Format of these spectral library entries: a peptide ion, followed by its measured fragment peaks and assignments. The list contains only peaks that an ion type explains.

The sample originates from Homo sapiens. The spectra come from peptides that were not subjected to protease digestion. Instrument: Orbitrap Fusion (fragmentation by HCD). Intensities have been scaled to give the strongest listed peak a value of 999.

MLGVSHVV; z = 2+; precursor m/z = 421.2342
> 86.096   426 <imm. L/I>
> 104.053   561 <imm. M>
> 110.071   375 <imm. H>
> 143.118   57 <internal-LG-CO>
> 171.113   41 <internal-LG>
> 197.103   94 <internal-SH-CO>
> 207.088   42 <internal-SH-H2O>
> 209.140   55 <internal-HV-CO>
> 217.137   999 <a2+>
> 225.098   167 <internal-SH>
> 237.135   73 <internal-HV>
> 245.132   357 <b2+>
> 302.153   44 <b3+>
> 306.156   41 <internal-VSH-H2O>
> 324.167   112 <internal-VSH>
> 354.214   47 <y3+>
> 362.695   44 <b7++>
> 381.188   169 <internal-GVSH>
> 441.246   82 <y4+>
> 540.314   34 <y5+>
> 597.336   923 <y6+>
> 710.419   229 <y7+>
How sure: 0.99

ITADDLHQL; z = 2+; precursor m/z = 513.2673
> 84.044   92 <imm. Q-NH3>
> 86.096   999 <imm. L/I>
> 110.071   302 <imm. H>
> 132.102   54 <y1+>
> 187.144   308 <a2+>
> 197.128   88 <b2-H2O+>
> 215.139   305 <b2+>
> 242.150   54 <y2-H2O+>
> 251.150   49 <internal-LH>
> 266.125   71 <internal-HQ>
> 397.220   121 <y3+>
> 504.263   81 <p-H2O++>
> 510.304   56 <y4+>
> 740.357   125 <y6+>
> 811.393   586 <y7+>
> 912.441   261 <y8+>
How sure: 0.99

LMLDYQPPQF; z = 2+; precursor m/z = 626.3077
> 101.071   46 <imm. Q>
> 120.080   141 <imm. F>
> 136.075   151 <imm. Y>
> 166.086   75 <y1+>
> 195.113   59 <internal-PP>
> 217.137   132 <a2+>
> 226.118   108 <internal-QP>
> 245.132   102 <b2+>
> 276.134   51 <y2-H2O+>
> 277.118   60 <y2-NH3+>
> 292.129   66 <internal-YQ>
> 323.171   105 <internal-QPP>
> 360.159   37 <internal-MLD>
> 374.172   38 <y3-NH3+>
> 391.198   134 <y3+>
> 473.243   63 <b4+>
> 488.251   999 <y4+>
> 616.309   56 <y5+>
> 636.307   56 <b5+>
> 747.341   36 <b6-NH3+>
> 764.365   545 <b6+>
> 1086.532   70 <b9+>
How sure: 0.99

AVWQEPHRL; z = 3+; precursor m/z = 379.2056
> 84.044   62 <imm. E-H2O>
> 110.071   104 <imm. H>
> 143.118   909 <a2+>
> 159.092   671 <imm. W>
> 171.113   242 <b2+>
> 207.124   45 <internal-PH-CO>
> 235.119   103 <internal-PH>
> 261.661   64 <y4++>
> 288.203   77 <y2+>
> 315.146   115 <internal-WQ>
> 322.504   51 <y7+++>
> 355.527   62 <y8+++>
> 381.207   53 <y6-H2O++>
> 381.700   61 <y6-NH3++>
> 390.213   39 <y6++>
> 408.236   51 <y3-NH3+>
> 425.263   85 <y3+>
> 444.188   63 <internal-WQE>
> 474.738   303 <y7-NH3++>
> 483.252   999 <y7++>
> 505.289   45 <y4-NH3+>
> 522.315   522 <y4+>
> 532.786   71 <y8++>
> 633.347   55 <y5-H2O+>
> 651.358   316 <y5+>
> 762.390   102 <y6-NH3+>
> 779.415   156 <y6+>
How sure: 0.99

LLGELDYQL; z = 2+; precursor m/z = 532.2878
> 84.044   276 <imm. E-H2O>
> 86.096   999 <imm. L/I>
> 101.071   141 <imm. Q>
> 132.102   478 <y1+>
> 136.076   603 <imm. Y>
> 187.071   96 <internal-GE>
> 199.181   273 <a2+>
> 227.176   172 <b2+>
> 229.118   43 <internal-LD>
> 242.150   93 <y2-H2O+>
> 243.134   181 <y2-NH3+>
> 260.161   70 <y2+>
> 292.130   83 <internal-YQ>
> 300.156   118 <internal-LGE>
> 406.198   75 <y3-NH3+>
> 407.157   39 <internal-DYQ>
> 413.240   153 <b4+>
> 415.183   77 <internal-GELD>
> 423.224   58 <y3+>
> 521.225   47 <y4-NH3+>
> 526.324   122 <b5+>
> 538.252   50 <y4+>
> 641.351   311 <b6+>
> 804.414   171 <b7+>
> 837.398   57 <y7+>
> 932.472   379 <b8+>
How sure: 0.99